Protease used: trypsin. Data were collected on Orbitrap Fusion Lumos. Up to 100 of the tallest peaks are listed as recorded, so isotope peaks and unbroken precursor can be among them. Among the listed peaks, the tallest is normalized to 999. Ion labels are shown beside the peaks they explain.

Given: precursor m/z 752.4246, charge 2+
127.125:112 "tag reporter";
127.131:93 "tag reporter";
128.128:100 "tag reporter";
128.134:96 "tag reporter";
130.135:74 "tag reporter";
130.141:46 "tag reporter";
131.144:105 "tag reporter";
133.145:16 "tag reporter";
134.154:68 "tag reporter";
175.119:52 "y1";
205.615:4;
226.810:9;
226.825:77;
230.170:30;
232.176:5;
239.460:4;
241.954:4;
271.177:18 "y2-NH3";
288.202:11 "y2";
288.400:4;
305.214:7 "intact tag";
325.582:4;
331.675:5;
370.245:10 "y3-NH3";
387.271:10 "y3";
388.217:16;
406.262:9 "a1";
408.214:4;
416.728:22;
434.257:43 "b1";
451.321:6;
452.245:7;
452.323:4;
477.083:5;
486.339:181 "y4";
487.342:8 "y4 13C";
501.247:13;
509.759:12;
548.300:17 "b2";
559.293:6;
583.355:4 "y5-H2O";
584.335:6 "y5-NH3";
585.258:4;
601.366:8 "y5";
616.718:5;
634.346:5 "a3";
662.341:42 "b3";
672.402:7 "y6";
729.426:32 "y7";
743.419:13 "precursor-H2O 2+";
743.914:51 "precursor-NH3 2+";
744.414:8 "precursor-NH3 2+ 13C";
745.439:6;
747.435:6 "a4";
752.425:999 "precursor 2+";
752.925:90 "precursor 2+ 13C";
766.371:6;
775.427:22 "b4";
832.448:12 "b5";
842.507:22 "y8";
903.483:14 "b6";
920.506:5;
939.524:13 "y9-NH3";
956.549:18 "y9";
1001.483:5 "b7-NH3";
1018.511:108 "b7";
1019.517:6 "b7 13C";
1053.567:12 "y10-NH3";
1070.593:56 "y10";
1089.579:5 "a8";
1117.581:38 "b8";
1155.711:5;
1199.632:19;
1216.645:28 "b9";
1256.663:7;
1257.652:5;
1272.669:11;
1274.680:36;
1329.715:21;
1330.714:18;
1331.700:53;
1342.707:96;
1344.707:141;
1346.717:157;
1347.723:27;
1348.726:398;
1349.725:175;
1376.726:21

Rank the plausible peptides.
#1 [TMTpro]-ENNLGADVVLR, probability 99%

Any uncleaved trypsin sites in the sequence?
No, none.